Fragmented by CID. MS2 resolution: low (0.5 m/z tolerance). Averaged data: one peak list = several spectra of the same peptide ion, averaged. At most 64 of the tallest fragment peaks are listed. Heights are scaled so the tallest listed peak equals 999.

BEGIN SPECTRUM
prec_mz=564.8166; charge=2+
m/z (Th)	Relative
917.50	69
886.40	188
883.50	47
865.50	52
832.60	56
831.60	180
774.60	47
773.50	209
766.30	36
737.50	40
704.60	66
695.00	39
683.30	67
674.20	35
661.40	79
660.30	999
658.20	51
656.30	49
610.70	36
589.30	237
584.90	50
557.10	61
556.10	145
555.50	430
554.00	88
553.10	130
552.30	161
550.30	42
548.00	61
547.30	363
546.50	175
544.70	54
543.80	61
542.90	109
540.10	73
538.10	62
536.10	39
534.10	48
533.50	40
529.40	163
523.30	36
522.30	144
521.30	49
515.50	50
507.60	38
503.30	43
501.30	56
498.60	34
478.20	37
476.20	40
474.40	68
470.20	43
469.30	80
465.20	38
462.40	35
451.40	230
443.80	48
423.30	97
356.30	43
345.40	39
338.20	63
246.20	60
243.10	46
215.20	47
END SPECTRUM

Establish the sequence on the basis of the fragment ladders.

Precursor at m/z 564.8166 and 2+, hence neutral mass 1127.619 Da.

In the y series, reading runs from the C-terminus and begins at water plus a proton (19.018):
y2 246.20: +227.18 = tentatively A + R, or K/Q + V, or L/I + N, order unknown
y3 345.40: +99.20 = V
y4 474.40: +129.00 = E
y5 589.30: +114.90 = D
y6 660.30: +71.00 = A
y7 773.50: +113.20 = L/I
y8 886.40: +112.90 = L/I
From the final y ion to the full peptide (MH+): 242.23 = tentatively E + L/I, or K/Q + N, order unknown

Here is the b series, read from the N-terminus and starting from a proton (1.007):
b2 243.10: +242.09 = tentatively E + L/I, or K/Q + N, order unknown
b3 356.30: +113.20 = L/I
b4 469.30: +113.00 = L/I
b 883.50: +414.20 = a gap that this step does not resolve
Spacing between the final b ion and MH+ minus water: 227.12 = tentatively A + R, or K/Q + V, or L/I + N, order unknown

Result: {242.09}LLADEV{227.18}, incomplete where a mass is shown. Each L may be isoleucine.

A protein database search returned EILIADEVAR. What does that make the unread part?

EI weighs 242.127, for the gap of 242.09.
AR weighs 227.138, for the gap of 227.18.
Peptide mass: 1127.619 Da (calculated).

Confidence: confident, 99%
Fragment annotation: y2 +AR (246.20), y3 +V (345.40), y4 +E (474.40), y5 +D (589.30), y6 +A (660.30), y7 +I (773.50), y8 +L (886.40), b2 +EI (243.10), b3 +L (356.30), b4 +I (469.30), b8 (883.50), b3-H2O (338.20), b4-H2O (451.40), b5-H2O (522.30), b7-H2O (766.30), b8-H2O (865.50), a2 (215.20), precursor-H2O^2+ (555.50), b5-H2O isotope (523.30), y6 isotope (661.40), y7 isotope (774.60)